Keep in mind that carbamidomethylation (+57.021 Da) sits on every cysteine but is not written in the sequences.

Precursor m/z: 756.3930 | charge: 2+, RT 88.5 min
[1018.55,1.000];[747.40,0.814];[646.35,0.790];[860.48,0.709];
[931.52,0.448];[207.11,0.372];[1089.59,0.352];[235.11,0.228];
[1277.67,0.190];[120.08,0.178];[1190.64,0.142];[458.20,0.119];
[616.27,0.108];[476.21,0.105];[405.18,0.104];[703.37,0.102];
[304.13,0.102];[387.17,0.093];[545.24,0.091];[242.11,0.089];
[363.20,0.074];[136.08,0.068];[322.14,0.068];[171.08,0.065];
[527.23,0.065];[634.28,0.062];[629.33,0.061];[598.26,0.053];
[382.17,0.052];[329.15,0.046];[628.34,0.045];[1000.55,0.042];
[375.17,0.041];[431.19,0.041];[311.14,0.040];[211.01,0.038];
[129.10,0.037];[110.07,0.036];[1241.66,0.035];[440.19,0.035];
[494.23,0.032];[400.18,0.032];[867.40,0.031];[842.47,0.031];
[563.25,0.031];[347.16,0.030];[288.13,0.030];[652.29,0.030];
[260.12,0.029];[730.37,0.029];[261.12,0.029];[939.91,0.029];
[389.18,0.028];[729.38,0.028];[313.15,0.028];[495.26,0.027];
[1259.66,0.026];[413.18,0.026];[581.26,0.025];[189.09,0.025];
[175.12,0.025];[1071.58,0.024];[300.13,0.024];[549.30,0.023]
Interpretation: SFSTASAITPSVSRT, 99%
Chemical formula: C64H106N18O24; Explained intensity: 82%; Source protein: Keratin, type II cytoskeletal 5 (KRT5, P13647); Protein positions: 16-30; Neutral mass: 1510.771 Da; Residues the ladder does not order: S1-F2, S11-V12, S13-T15
Matched peaks: 120.08 = immonium F, 171.08 = internal ST-H2O, 189.09 = internal ST, 207.11 = a2, 235.11 = b2, 242.11 = internal STA-H2O, 260.12 = internal STA, 304.13 = b3-H2O, 322.14 = b3, 347.16 = internal STAS, 363.20 = y3, 405.18 = b4-H2O, 476.21 = b5-H2O, 494.23 = b5, 549.30 = y5, 563.25 = b6-H2O, 581.26 = b6, 628.34 = y6-H2O, 629.33 = y6-NH3, 634.28 = b7-H2O, 646.35 = y6, 652.29 = b7, 729.38 = y7-H2O, 730.37 = y7-NH3, 747.40 = y7, 842.47 = y8-H2O, 860.48 = y8, 931.52 = y9, 1000.55 = y10-H2O, 1018.55 = y10, 1071.58 = y11-H2O, 1089.59 = y11, 1190.64 = y12, 1259.66 = y13-H2O, 1277.67 = y13

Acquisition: Sample species: Homo sapiens. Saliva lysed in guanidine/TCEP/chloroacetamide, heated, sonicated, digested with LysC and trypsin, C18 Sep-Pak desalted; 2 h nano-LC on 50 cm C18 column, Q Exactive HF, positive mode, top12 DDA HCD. Conditions of this sample: material: stimulated saliva; extract: LysC and trypsin digest; method: nano-LC C18 reversed phase, Q Exactive HF, top12 DDA HCD. Fragmented by HCD.